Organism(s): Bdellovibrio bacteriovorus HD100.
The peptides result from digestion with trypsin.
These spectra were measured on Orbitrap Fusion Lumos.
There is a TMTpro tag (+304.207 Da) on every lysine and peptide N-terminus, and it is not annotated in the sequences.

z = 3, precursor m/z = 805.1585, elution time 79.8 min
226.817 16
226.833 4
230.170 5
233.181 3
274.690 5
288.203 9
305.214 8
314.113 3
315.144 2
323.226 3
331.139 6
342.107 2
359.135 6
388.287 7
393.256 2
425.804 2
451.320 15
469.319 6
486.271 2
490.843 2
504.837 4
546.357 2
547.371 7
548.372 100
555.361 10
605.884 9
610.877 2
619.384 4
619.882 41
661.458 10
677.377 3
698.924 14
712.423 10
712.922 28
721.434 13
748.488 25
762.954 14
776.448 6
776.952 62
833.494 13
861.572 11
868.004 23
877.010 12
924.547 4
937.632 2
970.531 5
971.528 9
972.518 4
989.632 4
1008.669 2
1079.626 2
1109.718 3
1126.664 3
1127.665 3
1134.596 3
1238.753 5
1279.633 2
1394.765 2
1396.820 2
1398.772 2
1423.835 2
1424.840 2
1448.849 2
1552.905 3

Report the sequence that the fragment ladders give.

The precursor at m/z 805.1585, charge 3+, has a neutral mass of 2412.454 Da.

With water plus a proton (19.018) as the starting point, the y ladder from the C-terminus reads:
y1 451.320: +432.302 = K(+304.21)
y2 548.372: +97.052 = P
y3 661.458: +113.086 = L/I
y4 748.488: +87.030 = S
y5 861.572: +113.084 = L/I
y6 989.632: +128.060 = Q
From: last y ion; to: whole peptide (MH+); difference: 1423.83 = an open gap

b series, read from the N-terminus, beginning at a proton (1.007):
b ion 937.632: +936.625 = an open gap
b ion 1008.669: +71.037 = A
b ion 1109.718: +101.049 = T
b ion 1238.753: +129.035 = E
b ion 1424.840: +186.087 = W
b ion 1552.905: +128.065 = Q

Sequence with mass gaps: <936.625>ATEWQLSLPK. L stands for leucine or isoleucine, which have the same mass.

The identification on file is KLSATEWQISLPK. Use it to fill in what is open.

936.625 = (tmtpro)-K(tmtpro)LS (calculated 936.625)
The whole peptide comes to 2412.456 Da, against 2412.454 measured.

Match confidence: 99%
Fragment matches:
| m/z | ion |
|---|---|
| 274.690 | y2(2+) |
| 305.214 | cleaved tag |
| 315.144 | internal-WQ |
| 425.804 | b2(2+) |
| 451.320 | y1 |
| 469.319 | b3(2+) |
| 504.837 | b4(2+) |
| 546.357 | b5-18(2+) |
| 548.372 | y2 |
| 555.361 | b5(2+) |
| 610.877 | b6-18(2+) |
| 619.882 | b6(2+) |
| 661.458 | y3 |
| 712.922 | b7(2+) |
| 748.488 | y4 |
| 776.952 | b8(2+) |
| 833.494 | b9(2+) |
| 861.572 | y5 |
| 868.004 | b10-18(2+) |
| 877.010 | b10(2+) |
| 924.547 | b11-18(2+) |
| 937.632 | b3 |
| 989.632 | y6 |
| 1008.669 | b4 |
| 1109.718 | b5 |
| 1238.753 | b6 |
| 1424.840 | b7 |
| 1552.905 | b8 |